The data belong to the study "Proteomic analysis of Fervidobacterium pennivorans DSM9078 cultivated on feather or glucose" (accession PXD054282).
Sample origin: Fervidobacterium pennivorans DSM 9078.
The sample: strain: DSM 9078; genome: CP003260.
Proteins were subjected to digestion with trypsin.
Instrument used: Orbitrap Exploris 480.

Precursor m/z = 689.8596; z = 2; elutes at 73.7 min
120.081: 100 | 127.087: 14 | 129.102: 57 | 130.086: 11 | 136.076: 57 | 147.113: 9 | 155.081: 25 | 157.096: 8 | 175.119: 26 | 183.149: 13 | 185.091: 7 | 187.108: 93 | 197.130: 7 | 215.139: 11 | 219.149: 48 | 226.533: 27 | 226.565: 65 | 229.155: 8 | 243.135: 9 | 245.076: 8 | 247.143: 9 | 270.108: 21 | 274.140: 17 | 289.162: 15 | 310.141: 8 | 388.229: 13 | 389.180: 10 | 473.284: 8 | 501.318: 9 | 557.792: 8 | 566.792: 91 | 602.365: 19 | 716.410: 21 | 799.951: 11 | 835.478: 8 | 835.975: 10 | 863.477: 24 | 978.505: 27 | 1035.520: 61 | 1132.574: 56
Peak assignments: 175.119 is y1 +R | 289.162 is y2 +N | 388.229 is y3 +V | 501.318 is y4 +L | 602.365 is y5 +T | 716.410 is y6 +N | 863.477 is y7 +F | 978.505 is y8 +D | 1035.520 is y9 +G | 1132.574 is y10 +P | 566.792 is y10++ | 247.143 is b2 +FV | 557.792 is y10-H2O++ | 219.149 is a2 | 127.087 is internal-PG-CO | 155.081 is internal-PG | 197.130 is internal-VP | 215.139 is internal-TL | 270.108 is internal-PGD | 120.081 is imm. F
Call: FVPGDFNTLVNR - confident, 99%
Calculated mass: 1377.7041 Da
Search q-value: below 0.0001
Source protein: ABC-type dipeptide transport system, periplasmic component (Ferpe_1837, H9UEE5)
Protein's organism: Fervidobacterium pennivorans
Cleavage: one end was not made by the enzyme
Residues whose order the peaks leave open: F1-V2